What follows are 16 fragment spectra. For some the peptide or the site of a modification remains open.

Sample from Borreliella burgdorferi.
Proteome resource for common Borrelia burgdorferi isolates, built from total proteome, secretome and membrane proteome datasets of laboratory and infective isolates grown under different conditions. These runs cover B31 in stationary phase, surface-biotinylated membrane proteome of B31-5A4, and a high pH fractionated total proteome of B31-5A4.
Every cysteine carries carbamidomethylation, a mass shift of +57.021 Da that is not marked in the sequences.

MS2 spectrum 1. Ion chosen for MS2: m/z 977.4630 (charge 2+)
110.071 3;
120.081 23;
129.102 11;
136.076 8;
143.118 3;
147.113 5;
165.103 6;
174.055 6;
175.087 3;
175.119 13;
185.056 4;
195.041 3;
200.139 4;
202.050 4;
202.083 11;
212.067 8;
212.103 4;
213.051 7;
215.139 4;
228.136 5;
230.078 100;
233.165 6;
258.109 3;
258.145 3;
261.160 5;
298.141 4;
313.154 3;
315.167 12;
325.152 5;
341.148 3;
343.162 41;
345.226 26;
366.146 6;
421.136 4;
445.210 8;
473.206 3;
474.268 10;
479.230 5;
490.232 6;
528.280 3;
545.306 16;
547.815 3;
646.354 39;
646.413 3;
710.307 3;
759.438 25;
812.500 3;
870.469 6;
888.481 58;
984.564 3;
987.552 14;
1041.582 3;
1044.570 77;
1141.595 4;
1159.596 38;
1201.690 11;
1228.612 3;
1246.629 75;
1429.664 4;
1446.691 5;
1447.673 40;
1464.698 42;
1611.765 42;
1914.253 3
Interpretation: unassigned
Precursor neutral mass: 1952.911 Da

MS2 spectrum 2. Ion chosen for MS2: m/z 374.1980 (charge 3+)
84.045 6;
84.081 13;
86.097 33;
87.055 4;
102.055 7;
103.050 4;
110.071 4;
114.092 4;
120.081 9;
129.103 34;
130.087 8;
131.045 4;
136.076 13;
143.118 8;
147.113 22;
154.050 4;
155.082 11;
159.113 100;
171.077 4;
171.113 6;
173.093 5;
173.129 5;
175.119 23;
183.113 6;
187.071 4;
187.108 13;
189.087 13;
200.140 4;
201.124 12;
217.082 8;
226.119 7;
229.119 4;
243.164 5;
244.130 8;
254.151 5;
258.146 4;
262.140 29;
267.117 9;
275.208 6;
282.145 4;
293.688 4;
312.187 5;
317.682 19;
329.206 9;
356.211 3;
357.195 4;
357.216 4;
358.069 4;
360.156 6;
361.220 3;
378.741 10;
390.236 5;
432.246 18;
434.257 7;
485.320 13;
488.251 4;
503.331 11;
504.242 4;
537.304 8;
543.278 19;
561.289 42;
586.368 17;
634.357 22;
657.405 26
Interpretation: not identified
Precursor neutral mass: 1119.572 Da

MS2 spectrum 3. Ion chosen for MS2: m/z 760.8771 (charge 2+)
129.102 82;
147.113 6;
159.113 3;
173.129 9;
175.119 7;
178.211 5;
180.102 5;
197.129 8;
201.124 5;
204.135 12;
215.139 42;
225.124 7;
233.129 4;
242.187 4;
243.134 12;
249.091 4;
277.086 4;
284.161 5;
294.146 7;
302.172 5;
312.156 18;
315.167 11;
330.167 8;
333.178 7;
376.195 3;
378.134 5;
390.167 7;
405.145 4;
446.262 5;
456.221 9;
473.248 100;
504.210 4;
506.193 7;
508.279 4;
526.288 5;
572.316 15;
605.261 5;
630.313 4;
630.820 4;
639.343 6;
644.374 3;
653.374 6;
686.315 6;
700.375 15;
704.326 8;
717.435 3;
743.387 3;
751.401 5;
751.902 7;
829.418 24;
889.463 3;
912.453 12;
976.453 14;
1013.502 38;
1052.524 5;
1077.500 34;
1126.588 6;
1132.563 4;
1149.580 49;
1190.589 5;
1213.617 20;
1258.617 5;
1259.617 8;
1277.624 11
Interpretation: EISITM(ox)EQVPSNR at M+1 - confident
Calculated monoisotopic mass: 1518.7348 Da
Bond coverage: 10 of 12
Precursor neutral mass: 1519.740 Da (M+1 peak)
Residues whose order the peaks leave open: E1-I2, S11-N12
Fragment matches: 175.119 = y1+ | 376.195 = y3+ | 473.248 = y4+ | 572.316 = y5+ | 700.375 = y6+ | 829.418 = y7+ | 976.453 = y8+ | 1077.500 = y9+ | 1190.589 = y10+ | 1277.624 = y11+ | 243.134 = b2+ | 330.167 = b3+ | 456.221 = y4-NH3+ | 912.453 = y8-CH4SO+ | 1013.502 = y9-CH4SO+ | 1126.588 = y10-CH4SO+ | 1213.617 = y11-CH4SO+ | 1259.617 = y11-H2O+ | 630.313 = y11-H2O++ | 225.124 = b2-H2O+ | 312.156 = b3-H2O+ | 526.288 = b5-H2O+ | 215.139 = a2+ | 302.172 = a3+ | 173.129 = internal IS-CO | 197.129 = internal VP | 201.124 = internal IS | 249.091 = internal TM(ox) | 277.086 = internal M(ox)E | 284.161 = internal VPS | 378.134 = internal TM(ox)E | 405.145 = internal M(ox)EQ | 504.210 = internal M(ox)EQV | 506.193 = internal TM(ox)EQ | 630.820 = y11-H2O++ M+1

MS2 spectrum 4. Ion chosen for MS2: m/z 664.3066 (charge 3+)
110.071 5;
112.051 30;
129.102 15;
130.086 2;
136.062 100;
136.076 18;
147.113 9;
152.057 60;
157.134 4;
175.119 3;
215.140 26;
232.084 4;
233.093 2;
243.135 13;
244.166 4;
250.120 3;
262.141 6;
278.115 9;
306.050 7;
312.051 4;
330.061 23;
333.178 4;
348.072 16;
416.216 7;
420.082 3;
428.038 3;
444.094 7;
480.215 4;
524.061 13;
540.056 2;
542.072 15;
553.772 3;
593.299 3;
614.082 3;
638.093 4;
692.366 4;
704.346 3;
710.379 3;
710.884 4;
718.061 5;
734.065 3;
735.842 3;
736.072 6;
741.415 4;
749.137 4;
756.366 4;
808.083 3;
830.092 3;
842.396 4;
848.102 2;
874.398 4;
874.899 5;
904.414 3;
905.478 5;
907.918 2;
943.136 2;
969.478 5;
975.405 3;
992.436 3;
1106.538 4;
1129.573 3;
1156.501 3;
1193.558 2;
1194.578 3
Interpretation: LEYNYNSHNVYIM(ox)ADK at M+1 - fairly confident
Calculated monoisotopic mass: 1988.8938 Da
Bond coverage: 11 of 15
Precursor neutral mass: 1989.898 Da (M+1 peak)
Residues whose order the peaks leave open: L1-E2, Y3-N4, Y5-N6, N9-V10
Fragment matches: 147.113 = y1+ | 262.141 = y2+ | 333.178 = y3+ | 480.215 = y4+ | 593.299 = y5+ | 756.366 = y6+ | 969.478 = y8+ | 1106.538 = y9+ | 553.772 = y9++ | 1193.558 = y10+ | 735.842 = y12++ | 874.398 = y14++ | 243.135 = b2+ | 129.102 = y1-H2O+ | 130.086 = y1-NH3+ | 416.216 = y4-CH4SO+ | 692.366 = y6-CH4SO+ | 905.478 = y8-CH4SO+ | 1129.573 = y10-CH4SO+ | 842.396 = y14-CH4SO++ | 215.140 = a2+ | 110.071 = imm H | 136.076 = imm Y | 874.899 = y14++ M+1 | 1194.578 = y10+ M+1

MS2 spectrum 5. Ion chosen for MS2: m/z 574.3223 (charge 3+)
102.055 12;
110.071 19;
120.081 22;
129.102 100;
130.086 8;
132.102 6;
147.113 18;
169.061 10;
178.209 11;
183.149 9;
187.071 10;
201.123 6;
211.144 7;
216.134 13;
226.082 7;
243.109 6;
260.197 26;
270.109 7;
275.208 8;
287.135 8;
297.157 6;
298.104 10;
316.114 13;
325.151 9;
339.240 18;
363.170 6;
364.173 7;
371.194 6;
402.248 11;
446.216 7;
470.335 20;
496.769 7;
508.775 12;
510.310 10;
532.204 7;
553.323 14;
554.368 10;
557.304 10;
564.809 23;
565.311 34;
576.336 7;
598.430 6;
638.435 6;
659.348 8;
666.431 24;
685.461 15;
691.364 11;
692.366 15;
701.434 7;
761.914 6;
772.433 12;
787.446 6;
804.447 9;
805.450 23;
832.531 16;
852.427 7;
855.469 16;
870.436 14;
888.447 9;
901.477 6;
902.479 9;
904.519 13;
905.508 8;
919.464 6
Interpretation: no confident match
Precursor neutral mass: 1719.945 Da

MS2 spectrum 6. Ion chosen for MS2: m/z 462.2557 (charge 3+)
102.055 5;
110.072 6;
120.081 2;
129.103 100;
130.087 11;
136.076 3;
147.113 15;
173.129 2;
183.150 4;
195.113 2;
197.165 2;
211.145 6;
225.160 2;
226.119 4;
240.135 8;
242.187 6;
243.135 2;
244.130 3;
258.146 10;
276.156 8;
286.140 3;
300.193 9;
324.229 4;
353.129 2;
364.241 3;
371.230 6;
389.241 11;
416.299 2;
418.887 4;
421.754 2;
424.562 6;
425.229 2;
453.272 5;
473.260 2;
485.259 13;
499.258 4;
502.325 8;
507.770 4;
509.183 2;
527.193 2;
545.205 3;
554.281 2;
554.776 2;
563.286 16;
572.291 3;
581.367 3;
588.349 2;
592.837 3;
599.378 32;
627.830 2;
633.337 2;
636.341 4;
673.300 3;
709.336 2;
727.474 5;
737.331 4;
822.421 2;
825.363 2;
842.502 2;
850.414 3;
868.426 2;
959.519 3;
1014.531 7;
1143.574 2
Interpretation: ISEIN(deam)N(deam)IPEIIK - fairly confident
Calculated monoisotopic mass: 1383.7497 Da
Bond coverage: 5 of 11
Precursor neutral mass: 1383.745 Da
Residues whose order the peaks leave open: S2-N6, E9-I11
Fragment matches: 147.113 = y1+ | 502.325 = y4+ | 599.378 = y5+ | 300.193 = y5++ | 636.341 = y11++ | 424.562 = y11+++ | 673.300 = b6+ | 129.103 = y1-H2O+ | 130.087 = y1-NH3+ | 242.187 = y2-H2O+ | 581.367 = y5-H2O+ | 627.830 = y11-NH3++ | 173.129 = a2+ | 453.272 = internal IPEI | 102.055 = imm E

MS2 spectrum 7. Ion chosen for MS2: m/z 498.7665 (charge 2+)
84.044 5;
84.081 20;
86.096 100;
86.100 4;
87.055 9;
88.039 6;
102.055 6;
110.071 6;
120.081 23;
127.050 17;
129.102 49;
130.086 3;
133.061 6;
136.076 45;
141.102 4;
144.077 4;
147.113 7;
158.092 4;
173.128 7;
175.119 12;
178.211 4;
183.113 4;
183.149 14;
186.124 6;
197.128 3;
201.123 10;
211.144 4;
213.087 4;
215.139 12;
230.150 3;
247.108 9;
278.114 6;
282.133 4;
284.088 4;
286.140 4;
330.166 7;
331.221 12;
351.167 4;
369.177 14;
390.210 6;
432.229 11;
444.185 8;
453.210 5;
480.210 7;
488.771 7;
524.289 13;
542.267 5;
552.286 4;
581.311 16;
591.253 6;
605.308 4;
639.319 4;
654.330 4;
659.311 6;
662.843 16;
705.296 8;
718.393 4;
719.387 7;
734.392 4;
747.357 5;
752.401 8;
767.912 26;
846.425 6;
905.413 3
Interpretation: no peptide assigned
Precursor neutral mass: 995.518 Da

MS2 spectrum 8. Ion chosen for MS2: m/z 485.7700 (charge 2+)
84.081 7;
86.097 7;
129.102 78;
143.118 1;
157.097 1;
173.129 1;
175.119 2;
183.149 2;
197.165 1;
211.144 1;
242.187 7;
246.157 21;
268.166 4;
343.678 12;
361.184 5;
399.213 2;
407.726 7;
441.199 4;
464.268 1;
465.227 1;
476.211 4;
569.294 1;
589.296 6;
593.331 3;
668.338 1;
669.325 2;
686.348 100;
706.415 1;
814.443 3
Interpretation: (ac)-IKPLDDAR at M+1 - fairly confident
Calculated monoisotopic mass: 968.5291 Da
Bond coverage: 7 of 7
Precursor neutral mass: 969.525 Da (M+1 peak)
Residues whose order the peaks leave open: none
Fragment matches: 175.119 = y1+ | 246.157 = y2+ | 361.184 = y3+ | 476.211 = y4+ | 589.296 = y5+ | 686.348 = y6+ | 343.678 = y6++ | 814.443 = y7+ | 407.726 = y7++ | 668.338 = y6-H2O+ | 669.325 = y6-NH3+ | 399.213 = y7-NH3++ | 183.149 = internal PL-CO | 211.144 = internal PL | 441.199 = internal PLDD | 84.081 = imm K-NH3 | 86.097 = imm L/I

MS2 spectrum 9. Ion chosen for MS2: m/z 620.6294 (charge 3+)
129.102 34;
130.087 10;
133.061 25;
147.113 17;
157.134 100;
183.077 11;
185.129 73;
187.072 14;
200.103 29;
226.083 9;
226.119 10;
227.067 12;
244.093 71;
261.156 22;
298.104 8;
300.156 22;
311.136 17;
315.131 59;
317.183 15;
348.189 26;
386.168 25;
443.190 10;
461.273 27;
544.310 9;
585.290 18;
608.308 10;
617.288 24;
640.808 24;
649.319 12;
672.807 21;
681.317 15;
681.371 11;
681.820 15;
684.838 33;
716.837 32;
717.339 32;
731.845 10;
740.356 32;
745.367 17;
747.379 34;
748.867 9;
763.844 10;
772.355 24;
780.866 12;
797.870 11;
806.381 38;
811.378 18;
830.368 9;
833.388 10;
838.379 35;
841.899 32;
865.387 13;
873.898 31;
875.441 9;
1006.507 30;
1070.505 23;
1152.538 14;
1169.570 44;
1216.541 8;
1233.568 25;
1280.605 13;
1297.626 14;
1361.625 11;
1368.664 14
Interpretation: no peptide assigned
Precursor neutral mass: 1858.866 Da

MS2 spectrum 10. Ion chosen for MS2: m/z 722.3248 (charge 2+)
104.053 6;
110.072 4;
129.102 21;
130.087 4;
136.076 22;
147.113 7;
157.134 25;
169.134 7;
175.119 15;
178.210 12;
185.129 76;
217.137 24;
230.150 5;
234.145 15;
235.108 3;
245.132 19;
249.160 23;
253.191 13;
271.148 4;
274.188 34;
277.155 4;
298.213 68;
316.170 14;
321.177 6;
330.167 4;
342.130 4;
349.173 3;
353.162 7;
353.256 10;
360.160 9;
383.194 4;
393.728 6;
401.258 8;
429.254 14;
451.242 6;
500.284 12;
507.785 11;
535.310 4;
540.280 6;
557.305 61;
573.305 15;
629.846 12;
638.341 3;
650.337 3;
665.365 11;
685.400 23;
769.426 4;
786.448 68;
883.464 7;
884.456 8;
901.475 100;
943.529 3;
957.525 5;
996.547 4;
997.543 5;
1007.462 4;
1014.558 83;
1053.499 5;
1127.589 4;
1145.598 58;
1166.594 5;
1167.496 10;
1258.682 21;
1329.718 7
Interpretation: no confident match
Precursor neutral mass: 1442.635 Da

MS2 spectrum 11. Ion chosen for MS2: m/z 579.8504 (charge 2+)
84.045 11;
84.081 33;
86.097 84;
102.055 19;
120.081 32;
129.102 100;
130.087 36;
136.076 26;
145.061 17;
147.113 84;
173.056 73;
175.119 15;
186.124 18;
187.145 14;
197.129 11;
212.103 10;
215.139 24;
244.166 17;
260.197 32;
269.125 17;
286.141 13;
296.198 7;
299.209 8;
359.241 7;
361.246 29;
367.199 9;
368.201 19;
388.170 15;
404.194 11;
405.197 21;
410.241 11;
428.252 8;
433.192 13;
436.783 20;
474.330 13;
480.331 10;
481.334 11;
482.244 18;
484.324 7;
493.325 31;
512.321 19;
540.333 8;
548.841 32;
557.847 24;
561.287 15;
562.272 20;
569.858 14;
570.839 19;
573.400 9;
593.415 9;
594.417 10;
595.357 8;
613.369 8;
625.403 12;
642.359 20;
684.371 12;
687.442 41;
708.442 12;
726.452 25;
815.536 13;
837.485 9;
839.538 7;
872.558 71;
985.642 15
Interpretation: (ac)-ELGKNVLTIK at M+2 - fairly confident
Calculated monoisotopic mass: 1155.6863 Da
Bond coverage: 9 of 9
Precursor neutral mass: 1157.686 Da (M+2 peak)
Residues whose order the peaks leave open: none
Fragment matches: 147.113 = y1+ | 260.197 = y2+ | 361.246 = y3+ | 474.330 = y4+ | 573.400 = y5+ | 687.442 = y6+ | 815.536 = y7+ | 872.558 = y8+ | 436.783 = y8++ | 985.642 = y9+ | 493.325 = y9++ | 129.102 = y1-H2O+ | 130.087 = y1-NH3+ | 484.324 = y9-H2O++ | 299.209 = internal LGK | 428.252 = internal NVLT | 84.045 = imm E-H2O | 84.081 = imm K-NH3 | 86.097 = imm L/I | 102.055 = imm E

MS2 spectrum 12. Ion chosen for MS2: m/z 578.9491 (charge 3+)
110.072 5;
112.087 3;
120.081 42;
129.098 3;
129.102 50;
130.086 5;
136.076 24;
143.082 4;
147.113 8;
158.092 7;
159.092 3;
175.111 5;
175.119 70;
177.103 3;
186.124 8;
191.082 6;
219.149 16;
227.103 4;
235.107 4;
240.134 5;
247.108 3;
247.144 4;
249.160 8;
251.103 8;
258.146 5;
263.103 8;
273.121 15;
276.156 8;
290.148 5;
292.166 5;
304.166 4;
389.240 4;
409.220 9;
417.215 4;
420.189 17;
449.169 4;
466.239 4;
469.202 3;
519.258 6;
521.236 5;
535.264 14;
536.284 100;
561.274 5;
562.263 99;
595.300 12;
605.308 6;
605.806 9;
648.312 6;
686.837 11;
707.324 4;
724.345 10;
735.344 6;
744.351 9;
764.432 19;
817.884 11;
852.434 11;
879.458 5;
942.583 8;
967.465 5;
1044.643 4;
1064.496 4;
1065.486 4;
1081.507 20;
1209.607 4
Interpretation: VFDYKNN(deam)KEWSFR at M+1 - fairly confident / VFDYKN(deam)NKEWSFR at M+1 - doubtful
Calculated monoisotopic mass: 1732.8209 Da
Bond coverage: 11 of 12
Precursor neutral mass: 1733.825 Da (M+1 peak)
Residues whose order the peaks leave open: S11-F12
Fragment matches (first sequence): 175.119 = y1+ | 409.220 = y3+ | 595.300 = y4+ | 724.345 = y5+ | 852.434 = y6+ | 967.465 = y7+ | 1081.507 = y8+ | 1209.607 = y9+ | 605.308 = y9++ | 686.837 = y10++ | 744.351 = y11++ | 817.884 = y12++ | 247.144 = b2+ | 158.092 = y1-NH3+ | 735.344 = y11-H2O++ | 219.149 = a2+ | 521.236 = internal DYKN | 112.087 = imm R-NH3 | 120.081 = imm F | 136.076 = imm Y | 159.092 = imm W | 605.806 = y9++ M+1

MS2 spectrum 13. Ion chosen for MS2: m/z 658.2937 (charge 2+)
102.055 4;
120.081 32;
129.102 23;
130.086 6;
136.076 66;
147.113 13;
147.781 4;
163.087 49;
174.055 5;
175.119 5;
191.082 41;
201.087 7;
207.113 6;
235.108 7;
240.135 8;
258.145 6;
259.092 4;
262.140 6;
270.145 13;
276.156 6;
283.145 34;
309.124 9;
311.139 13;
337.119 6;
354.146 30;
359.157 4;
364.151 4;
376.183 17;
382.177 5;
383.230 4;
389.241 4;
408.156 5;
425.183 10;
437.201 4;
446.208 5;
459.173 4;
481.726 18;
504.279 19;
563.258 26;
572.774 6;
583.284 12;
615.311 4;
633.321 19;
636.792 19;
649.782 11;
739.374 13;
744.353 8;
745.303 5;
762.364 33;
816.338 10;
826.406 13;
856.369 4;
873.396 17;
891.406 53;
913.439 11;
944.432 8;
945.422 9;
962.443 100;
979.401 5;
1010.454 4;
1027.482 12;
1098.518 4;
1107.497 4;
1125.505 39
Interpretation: (ac)-FYAEEEKNDK at M+1 - confident
Calculated monoisotopic mass: 1313.5776 Da
Bond coverage: 9 of 9
Precursor neutral mass: 1314.573 Da (M+1 peak)
Residues whose order the peaks leave open: none
Fragment matches: 147.113 = y1+ | 262.140 = y2+ | 376.183 = y3+ | 504.279 = y4+ | 633.321 = y5+ | 762.364 = y6+ | 891.406 = y7+ | 446.208 = y7++ | 962.443 = y8+ | 481.726 = y8++ | 1125.505 = y9+ | 563.258 = y9++ | 129.102 = y1-H2O+ | 130.086 = y1-NH3+ | 359.157 = y3-NH3+ | 615.311 = y5-H2O+ | 744.353 = y6-H2O+ | 873.396 = y7-H2O+ | 437.201 = y7-H2O++ | 944.432 = y8-H2O+ | 945.422 = y8-NH3+ | 1107.497 = y9-H2O+ | 201.087 = internal AE | 207.113 = internal YA-CO | 235.108 = internal YA | 240.135 = internal EK-H2O | 258.145 = internal EK | 259.092 = internal EE | 364.151 = internal YAE | 459.173 = internal AEEE | 102.055 = imm E | 120.081 = imm F | 136.076 = imm Y

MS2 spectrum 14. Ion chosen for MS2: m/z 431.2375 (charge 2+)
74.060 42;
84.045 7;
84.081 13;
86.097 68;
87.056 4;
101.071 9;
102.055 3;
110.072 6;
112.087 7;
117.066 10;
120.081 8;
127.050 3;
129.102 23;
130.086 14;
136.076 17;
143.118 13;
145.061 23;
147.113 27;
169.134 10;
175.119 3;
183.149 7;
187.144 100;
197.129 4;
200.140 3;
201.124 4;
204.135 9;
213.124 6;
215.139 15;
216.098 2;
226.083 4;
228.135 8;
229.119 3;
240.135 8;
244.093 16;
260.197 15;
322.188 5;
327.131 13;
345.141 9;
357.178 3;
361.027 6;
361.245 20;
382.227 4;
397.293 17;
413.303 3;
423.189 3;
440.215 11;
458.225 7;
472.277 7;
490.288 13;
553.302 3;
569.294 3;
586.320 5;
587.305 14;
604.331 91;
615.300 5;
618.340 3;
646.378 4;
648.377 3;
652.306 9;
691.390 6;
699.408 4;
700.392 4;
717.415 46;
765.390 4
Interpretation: (ac)-TLNETLK at M+1 - fairly confident
Calculated monoisotopic mass: 859.4651 Da
Bond coverage: 6 of 6
Precursor neutral mass: 860.460 Da (M+1 peak)
Residues whose order the peaks leave open: none
Fragment matches: 147.113 = y1+ | 260.197 = y2+ | 361.245 = y3+ | 490.288 = y4+ | 604.331 = y5+ | 717.415 = y6+ | 129.102 = y1-H2O+ | 130.086 = y1-NH3+ | 472.277 = y4-H2O+ | 586.320 = y5-H2O+ | 587.305 = y5-NH3+ | 699.408 = y6-H2O+ | 700.392 = y6-NH3+ | 327.131 = internal NET-H2O | 345.141 = internal NET | 357.178 = internal LNE | 458.225 = internal LNET | 74.060 = imm T | 84.045 = imm E-H2O | 84.081 = imm K-NH3 | 86.097 = imm L/I | 87.056 = imm N | 102.055 = imm E

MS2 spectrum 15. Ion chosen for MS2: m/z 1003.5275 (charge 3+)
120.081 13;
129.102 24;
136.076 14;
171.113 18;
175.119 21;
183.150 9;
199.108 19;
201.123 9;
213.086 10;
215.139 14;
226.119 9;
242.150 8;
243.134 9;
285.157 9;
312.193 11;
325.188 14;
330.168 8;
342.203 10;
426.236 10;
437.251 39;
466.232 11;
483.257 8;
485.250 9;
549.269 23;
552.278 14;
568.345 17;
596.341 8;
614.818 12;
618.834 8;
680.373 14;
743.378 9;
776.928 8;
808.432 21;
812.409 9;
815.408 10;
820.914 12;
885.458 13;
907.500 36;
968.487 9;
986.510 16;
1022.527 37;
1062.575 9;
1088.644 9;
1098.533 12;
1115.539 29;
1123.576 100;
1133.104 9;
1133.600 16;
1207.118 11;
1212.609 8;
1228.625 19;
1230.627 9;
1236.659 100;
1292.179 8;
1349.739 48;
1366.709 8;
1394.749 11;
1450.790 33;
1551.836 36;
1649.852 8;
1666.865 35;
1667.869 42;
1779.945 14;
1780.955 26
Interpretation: TPINGIM(ox)AATELLDTTILTDVQKDYVR at M+1 - confident
Calculated monoisotopic mass: 3006.5584 Da
Bond coverage: 22 of 26
Precursor neutral mass: 3007.561 Da (M+1 peak)
Residues whose order the peaks leave open: T1-P2, T10-E11, Y25-V26
Fragment matches: 175.119 = y1+ | 437.251 = y3+ | 552.278 = y4+ | 680.373 = y5+ | 808.432 = y6+ | 907.500 = y7+ | 1022.527 = y8+ | 1123.576 = y9+ | 1236.659 = y10+ | 618.834 = y10++ | 1349.739 = y11+ | 1450.790 = y12+ | 1551.836 = y13+ | 1666.865 = y14+ | 1779.945 = y15+ | 1133.104 = y20++ | 199.108 = b2+ | 312.193 = b3+ | 426.236 = b4+ | 483.257 = b5+ | 596.341 = b6+ | 743.378 = b7+ | 885.458 = b9+ | 1115.539 = b11+ | 1228.625 = b12+ | 1649.852 = y14-NH3+ | 466.232 = b5-NH3+ | 968.487 = b10-H2O+ | 171.113 = a2+ | 568.345 = a6+ | 215.139 = internal TI | 243.134 = internal EL | 285.157 = internal ING | 325.188 = internal PIN | 330.168 = internal LDT | 342.203 = internal LLD | 136.076 = imm Y | 1133.600 = y20++ M+1 | 1667.869 = y14+ M+1 | 1780.955 = y15+ M+1

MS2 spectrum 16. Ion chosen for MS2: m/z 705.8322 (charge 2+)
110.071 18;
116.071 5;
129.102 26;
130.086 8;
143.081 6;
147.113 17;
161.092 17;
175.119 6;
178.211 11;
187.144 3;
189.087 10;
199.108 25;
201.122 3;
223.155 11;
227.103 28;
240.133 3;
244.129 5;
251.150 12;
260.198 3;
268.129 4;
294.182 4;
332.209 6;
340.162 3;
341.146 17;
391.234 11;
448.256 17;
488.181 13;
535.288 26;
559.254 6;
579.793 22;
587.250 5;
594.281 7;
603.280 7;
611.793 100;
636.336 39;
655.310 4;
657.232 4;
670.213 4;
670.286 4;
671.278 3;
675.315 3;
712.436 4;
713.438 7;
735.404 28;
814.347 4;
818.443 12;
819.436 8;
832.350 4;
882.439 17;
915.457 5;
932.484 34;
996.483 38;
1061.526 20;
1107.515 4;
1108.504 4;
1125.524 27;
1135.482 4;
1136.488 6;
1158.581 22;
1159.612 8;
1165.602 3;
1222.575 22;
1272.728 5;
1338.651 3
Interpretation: TSPENM(ox)VTSGPFK - confident
Calculated monoisotopic mass: 1409.6497 Da
Bond coverage: 12 of 12
Precursor neutral mass: 1409.650 Da
Residues whose order the peaks leave open: none
Fragment matches: 147.113 = y1+ | 294.182 = y2+ | 391.234 = y3+ | 448.256 = y4+ | 535.288 = y5+ | 636.336 = y6+ | 735.404 = y7+ | 882.439 = y8+ | 996.483 = y9+ | 1125.524 = y10+ | 1222.575 = y11+ | 611.793 = y11++ | 655.310 = y12++ | 189.087 = b2+ | 129.102 = y1-H2O+ | 130.086 = y1-NH3+ | 818.443 = y8-CH4SO+ | 932.484 = y9-CH4SO+ | 1061.526 = y10-CH4SO+ | 1107.515 = y10-H2O+ | 1108.504 = y10-NH3+ | 1158.581 = y11-CH4SO+ | 579.793 = y11-CH4SO++ | 603.280 = y11-NH3++ | 268.129 = b3-H2O+ | 161.092 = a2+ | 199.108 = internal PE-CO | 201.122 = internal VT | 227.103 = internal PE | 341.146 = internal PEN | 488.181 = internal PENM(ox) | 587.250 = internal PENM(ox)V | 819.436 = y8-CH4SO+ M+1